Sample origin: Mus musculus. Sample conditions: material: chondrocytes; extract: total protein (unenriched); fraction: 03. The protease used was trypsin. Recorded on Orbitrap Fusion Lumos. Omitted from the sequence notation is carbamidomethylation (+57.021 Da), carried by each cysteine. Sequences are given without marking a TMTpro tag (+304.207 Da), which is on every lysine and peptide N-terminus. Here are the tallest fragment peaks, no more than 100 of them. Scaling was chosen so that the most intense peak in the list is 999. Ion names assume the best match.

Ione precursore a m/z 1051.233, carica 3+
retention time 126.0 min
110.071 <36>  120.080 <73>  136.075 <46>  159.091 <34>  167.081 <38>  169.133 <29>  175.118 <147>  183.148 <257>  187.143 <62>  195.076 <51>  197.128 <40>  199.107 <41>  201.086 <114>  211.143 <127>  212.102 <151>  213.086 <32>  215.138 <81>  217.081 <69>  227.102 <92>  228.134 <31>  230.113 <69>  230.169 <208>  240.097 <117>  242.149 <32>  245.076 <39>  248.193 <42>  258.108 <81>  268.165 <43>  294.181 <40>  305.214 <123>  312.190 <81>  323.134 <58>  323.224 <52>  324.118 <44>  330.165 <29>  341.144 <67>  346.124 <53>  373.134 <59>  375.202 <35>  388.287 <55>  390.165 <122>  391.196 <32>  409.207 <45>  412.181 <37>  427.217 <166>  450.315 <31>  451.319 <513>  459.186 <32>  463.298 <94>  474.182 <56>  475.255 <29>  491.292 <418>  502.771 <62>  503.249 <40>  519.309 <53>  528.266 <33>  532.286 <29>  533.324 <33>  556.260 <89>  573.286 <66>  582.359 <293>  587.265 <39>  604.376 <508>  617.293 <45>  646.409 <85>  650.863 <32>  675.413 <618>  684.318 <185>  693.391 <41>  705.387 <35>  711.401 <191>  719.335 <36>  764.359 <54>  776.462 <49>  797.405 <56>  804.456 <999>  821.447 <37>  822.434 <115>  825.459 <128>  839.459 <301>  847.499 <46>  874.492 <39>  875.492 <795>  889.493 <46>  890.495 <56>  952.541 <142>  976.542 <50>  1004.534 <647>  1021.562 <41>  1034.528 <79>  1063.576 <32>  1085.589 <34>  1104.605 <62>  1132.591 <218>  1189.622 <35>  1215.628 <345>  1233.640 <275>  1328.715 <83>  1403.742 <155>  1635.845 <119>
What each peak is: b4+ at 804.456, b5+ at 875.492, b6+ at 1004.534, b3+ at 675.413, y1+ at 451.319, b2+ at 604.376, b1+ at 491.292, b8-H2O+ at 1215.628, y4+ at 839.459, y2+ at 582.359, b8+ at 1233.640, internal LP-CO at 183.148, b7+ at 1132.591, y3+ at 711.401, internal PITDEQ at 684.318, internal PITD at 427.217, b10+ at 1403.742, internal QT-H2O at 212.102, y5+ at 952.541, internal LP at 211.143, tag ion at 305.214, y11+ at 1635.845, internal EQ-H2O at 240.097, y4-NH3+ at 822.434, internal AE at 201.086, a1+ at 463.298, internal PITDE at 556.260, b9-H2O+ at 1328.715, internal PIT at 312.190, internal TL at 215.138, internal EQ at 258.108, internal TD at 217.081, internal QT at 230.113, internal TL-CO at 187.143, a7+ at 1104.605, internal DEQ at 373.134, internal TDEQ at 474.182, internal TDE at 346.124, a6+ at 976.542, a4+ at 776.462, a5+ at 847.499, internal GLP at 268.165, y3-H2O+ at 693.391, internal TL-H2O at 197.128, internal PIT-H2O at 294.181, internal DE at 245.076, y4-H2O+ at 821.447, imm. W at 159.091, y6-NH3+ at 1063.576, internal QI at 242.149, internal ITD at 330.165, y6-NH3++ at 532.286
Ranked matches:
- WLAEAEQTLGLPITDEQIQEMK, 99%
Molecular formula: C128[13C]14H229N29[15N]4O44S | Monoisotopic mass: 3150.6768 Da | Matched intensity: 78% | Bond coverage: 15 of 21 | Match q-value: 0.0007 | From protein: Adenylosuccinate lyase (Adsl, P54822) | Observed mass: 3150.677 Da | Specificity: one end was not made by the enzyme | Residues the ladder does not order: L9-G10, P12-Q17